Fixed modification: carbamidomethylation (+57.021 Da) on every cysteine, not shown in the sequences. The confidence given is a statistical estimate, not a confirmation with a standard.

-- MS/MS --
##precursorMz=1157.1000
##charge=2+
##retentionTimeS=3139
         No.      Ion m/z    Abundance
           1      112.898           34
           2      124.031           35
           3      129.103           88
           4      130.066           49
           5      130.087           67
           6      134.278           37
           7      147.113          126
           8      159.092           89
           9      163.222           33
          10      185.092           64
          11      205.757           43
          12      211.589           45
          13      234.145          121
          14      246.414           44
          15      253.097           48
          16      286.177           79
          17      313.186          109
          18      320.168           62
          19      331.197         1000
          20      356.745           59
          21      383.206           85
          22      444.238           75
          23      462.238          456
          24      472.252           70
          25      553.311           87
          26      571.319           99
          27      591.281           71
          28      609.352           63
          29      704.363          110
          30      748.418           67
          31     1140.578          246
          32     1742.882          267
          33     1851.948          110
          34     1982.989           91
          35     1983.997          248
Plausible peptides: {"WTLAVPGRGSDEVQILEMPSK": "90%"}
Formula: C102H165N27O32S
Monoisotopic mass: 2312.1835 Da
Error: +0.9 ppm
Intensity explained: 78%
Backbone bonds with an ion: 9 of 20
Source protein: Guanine nucleotide-binding protein subunit beta-like protein 1 (GNB1L, Q9BYB4)
Residues: 128-148
Taxon: Homo sapiens
Precursor neutral mass: 2312.185 Da
Residues whose order the peaks leave open: W1-A4, P6-D11, E12-I15
Annotated peaks:
ion	m/z
y1	147.11
y2	234.15
y3	331.20
y4	462.24
y5	591.28
y6	704.36
y16	1742.88
b4	472.25
b5	571.32
b11	1140.58
b17	1851.95
b18	1982.99
y1-H2O	129.10
y1-NH3	130.09
y3-H2O	313.19
b3-H2O	383.21
b5-H2O	553.31
internal-PS	185.09
internal-TLA	286.18
immonium W	159.09

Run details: Species sampled: Homo sapiens. Digestion protease: trypsin. Precursor fragmentation: HCD.